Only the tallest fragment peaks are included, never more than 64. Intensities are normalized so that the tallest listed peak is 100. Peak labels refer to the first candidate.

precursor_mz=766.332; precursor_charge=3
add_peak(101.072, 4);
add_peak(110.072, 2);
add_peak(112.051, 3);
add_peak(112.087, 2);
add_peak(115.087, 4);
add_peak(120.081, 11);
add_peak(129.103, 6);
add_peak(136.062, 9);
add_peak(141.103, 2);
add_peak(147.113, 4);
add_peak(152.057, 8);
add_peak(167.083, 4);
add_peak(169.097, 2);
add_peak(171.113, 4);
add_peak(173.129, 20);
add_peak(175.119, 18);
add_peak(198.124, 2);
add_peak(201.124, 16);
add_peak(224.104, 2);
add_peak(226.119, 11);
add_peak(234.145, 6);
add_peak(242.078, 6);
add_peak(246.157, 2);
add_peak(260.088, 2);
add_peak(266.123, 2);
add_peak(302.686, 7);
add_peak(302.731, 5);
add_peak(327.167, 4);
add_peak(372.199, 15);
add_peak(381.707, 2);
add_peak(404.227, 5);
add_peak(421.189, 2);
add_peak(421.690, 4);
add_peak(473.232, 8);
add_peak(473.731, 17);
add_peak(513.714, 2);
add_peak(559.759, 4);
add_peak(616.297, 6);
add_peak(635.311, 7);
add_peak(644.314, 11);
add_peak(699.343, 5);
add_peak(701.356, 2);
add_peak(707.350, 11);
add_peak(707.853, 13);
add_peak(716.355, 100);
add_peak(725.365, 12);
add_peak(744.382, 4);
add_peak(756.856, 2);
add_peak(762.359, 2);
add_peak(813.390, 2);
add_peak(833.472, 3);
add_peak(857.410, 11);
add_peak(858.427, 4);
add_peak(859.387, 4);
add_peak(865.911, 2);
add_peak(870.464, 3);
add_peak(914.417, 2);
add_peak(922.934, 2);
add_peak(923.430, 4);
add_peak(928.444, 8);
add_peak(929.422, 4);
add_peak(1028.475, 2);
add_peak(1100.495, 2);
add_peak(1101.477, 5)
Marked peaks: y1 (175.119); b3 (260.088); y12-H3PO4^2 (635.311); y14-H3PO4^2 (699.343); y16-H3PO4^2 (813.390); b3-H2O (242.078); R-NH3 immonium (112.087)
Top hit: DGSLNSNNGAPGMPMRPGS(+79.97)TTR (speculative, 30%); alternatively DGSLNSNNGAPGMPMRPGSTT(+79.97)R (speculative, 15%); alternatively DGSLNSNNGAPGMPMRPGST(+79.97)TR (speculative, 10%); alternatively something unlisted (tentative, 45%)
Positional isomers that this scan does not fully resolve.

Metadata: The material is from Neurospora crassa. Experimental condition: strain: FGSC 2489; genotype: wild type; medium: Vogel's salts, pre-grown on 2% sucrose; treatment: cellobiose; dose: 0.5%; time: 2 minute; extract: IMAC phosphopeptide enrichment. The digestion used trypsin. Acquisition instrument: Q Exactive.